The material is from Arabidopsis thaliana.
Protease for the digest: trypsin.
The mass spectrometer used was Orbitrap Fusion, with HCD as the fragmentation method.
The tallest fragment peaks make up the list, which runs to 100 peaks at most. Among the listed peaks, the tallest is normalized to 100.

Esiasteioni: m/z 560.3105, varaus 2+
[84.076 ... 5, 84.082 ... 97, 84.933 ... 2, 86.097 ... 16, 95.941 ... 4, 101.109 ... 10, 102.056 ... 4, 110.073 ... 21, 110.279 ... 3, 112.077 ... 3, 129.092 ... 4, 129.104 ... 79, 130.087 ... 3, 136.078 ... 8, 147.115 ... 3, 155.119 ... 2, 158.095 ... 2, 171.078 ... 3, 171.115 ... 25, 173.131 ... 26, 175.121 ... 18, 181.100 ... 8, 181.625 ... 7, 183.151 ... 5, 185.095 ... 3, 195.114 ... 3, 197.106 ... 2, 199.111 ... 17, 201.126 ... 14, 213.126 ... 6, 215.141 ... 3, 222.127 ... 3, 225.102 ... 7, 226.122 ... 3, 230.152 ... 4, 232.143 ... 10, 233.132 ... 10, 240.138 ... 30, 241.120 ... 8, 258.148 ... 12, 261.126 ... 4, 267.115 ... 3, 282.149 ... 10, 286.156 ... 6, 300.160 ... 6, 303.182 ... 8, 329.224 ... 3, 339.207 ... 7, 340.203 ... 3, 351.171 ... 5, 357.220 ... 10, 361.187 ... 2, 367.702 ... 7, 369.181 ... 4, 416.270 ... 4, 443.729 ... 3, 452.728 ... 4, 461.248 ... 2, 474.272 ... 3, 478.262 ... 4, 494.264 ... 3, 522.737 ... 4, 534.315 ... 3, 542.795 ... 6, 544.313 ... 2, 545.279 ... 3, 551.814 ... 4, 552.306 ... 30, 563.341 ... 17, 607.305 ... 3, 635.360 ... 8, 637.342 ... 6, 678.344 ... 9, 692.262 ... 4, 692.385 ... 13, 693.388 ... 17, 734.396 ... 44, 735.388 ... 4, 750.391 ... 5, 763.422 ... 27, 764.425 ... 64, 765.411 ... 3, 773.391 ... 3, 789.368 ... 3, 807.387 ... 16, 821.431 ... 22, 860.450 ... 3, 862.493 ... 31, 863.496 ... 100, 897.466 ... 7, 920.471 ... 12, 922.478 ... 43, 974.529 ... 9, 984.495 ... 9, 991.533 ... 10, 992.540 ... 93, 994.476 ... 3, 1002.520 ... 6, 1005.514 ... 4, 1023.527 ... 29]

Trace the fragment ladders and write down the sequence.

From precursor m/z 560.3105 and charge 2+, the neutral mass comes to 1118.606 Da.

Stepping through the y ions from the C-terminus, beginning from water plus a proton (19.018):
y1 175.121: +156.103 = R
y2 303.182: +128.061 = Q
y3 416.270: +113.088 = L/I
y4 563.341: +147.071 = F
y5 692.385: +129.044 = E
y6 763.422: +71.037 = A
y7 862.493: +99.071 = V
y8 991.533: +129.040 = E
From the end of the y ladder to the whole peptide (MH+): 128.08 = K

Series: b; read from: N-terminus; start: a proton (1.007):
b2 258.148: +257.141 = maybe E + K, or R + T; order not shown
b3 357.220: +99.072 = V

Peptide match KEVAEFIQR; calc. mass 1118.608 Da. Caveat: nothing in these steps tells L from I.

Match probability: 0.99
Labelled peaks: {"imm. K-NH3": 84.082, "y7+": 862.493, "b2-H2O+": 240.138, "y6+": 763.422, "y1+": 175.121, "y4+": 563.341, "imm. L/I": 86.097, "y5+": 692.385, "b2+": 258.148, "b3+": 357.220, "y8+": 991.533, "a1+": 101.109, "y2+": 303.182, "b2-NH3+": 241.120, "b3-H2O+": 339.207, "y2-NH3+": 286.156, "y3+": 416.270, "precursor-NH3++": 551.814, "imm. E": 102.056, "a2+": 230.152, "a3+": 329.224, "y1-NH3+": 158.095}
Apparently also in the isolation window: HSFDTPVYR (2+), giving b2+ 225.102, y4+ 534.315, y5+ 635.360, y6+ 750.391, y7+ 897.466, y8+ 984.495